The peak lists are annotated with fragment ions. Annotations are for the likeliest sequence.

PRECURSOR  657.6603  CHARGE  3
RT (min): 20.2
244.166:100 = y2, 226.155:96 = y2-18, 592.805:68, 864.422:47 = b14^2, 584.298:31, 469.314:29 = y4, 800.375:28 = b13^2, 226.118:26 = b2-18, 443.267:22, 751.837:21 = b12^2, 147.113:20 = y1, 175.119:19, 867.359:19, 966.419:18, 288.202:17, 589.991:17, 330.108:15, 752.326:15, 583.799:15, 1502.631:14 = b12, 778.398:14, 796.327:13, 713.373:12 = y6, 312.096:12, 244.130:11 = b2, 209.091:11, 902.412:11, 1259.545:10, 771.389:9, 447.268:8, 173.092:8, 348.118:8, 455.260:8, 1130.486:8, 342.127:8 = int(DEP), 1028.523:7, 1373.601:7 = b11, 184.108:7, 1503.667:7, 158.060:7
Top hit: DKKEEREDDIDEPKPK
P(correct): 90%
Theoretical neutral mass: 1969.9593 Da
Error: -0.1 ppm
Share of listed intensity explained: 51%
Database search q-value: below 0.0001
Protein: Cell division cycle and apoptosis regulator protein 1 (Ccar1, Q8CH18)
Stretches of unproven order: D1-K2, K3-I10

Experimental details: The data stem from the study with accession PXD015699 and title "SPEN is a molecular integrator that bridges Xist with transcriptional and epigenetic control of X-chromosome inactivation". Sample from Mus musculus. Conditions of this sample: material: nuclear extract; extract: GFP-trap immunoprecipitate. Proteolytic enzyme: trypsin. Acquired on Q Exactive HF-X with HCD.